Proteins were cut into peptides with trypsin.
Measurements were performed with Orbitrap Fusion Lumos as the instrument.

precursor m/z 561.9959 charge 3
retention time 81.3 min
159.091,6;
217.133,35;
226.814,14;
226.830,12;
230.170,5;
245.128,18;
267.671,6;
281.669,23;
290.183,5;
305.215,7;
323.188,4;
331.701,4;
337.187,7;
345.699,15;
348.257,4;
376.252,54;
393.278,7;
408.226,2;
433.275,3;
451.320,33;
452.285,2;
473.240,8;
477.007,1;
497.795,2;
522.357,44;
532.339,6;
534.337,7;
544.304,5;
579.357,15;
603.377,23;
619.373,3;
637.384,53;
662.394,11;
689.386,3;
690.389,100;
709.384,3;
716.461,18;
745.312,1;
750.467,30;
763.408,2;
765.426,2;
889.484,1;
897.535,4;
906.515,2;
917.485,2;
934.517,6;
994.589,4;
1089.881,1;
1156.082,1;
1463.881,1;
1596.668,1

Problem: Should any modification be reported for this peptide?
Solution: Yes - a TMTpro tag on the N-terminus and a TMTpro tag on K9.

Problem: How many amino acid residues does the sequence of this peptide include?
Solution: It has 9 residues.

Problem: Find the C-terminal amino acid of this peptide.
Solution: Lysine, symbol K.

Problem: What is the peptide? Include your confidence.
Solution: (tmtpro)-AWQPFLDAK(tmtpro)
Match confidence: near certain, 99%
Not ruled out: none

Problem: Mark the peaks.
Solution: 451.320 y1, 522.357 y2, 637.384 y3, 750.467 y4, 897.535 y5, 994.589 y6, 497.795 y6(2+), 376.252 b1, 690.389 b3, 934.517 b5, 619.373 y3-H2O, 917.485 b5-NH3, 348.257 a1, 534.337 a2, 662.394 a3, 906.515 a5, 217.133 int(PF-CO), 245.128 int(PF), 473.240 int(PFLD), 159.091 immonium W, 305.215 whole tag

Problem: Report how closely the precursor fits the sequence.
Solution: The m/z calculates to 561.9953, so the error is +1.0 ppm.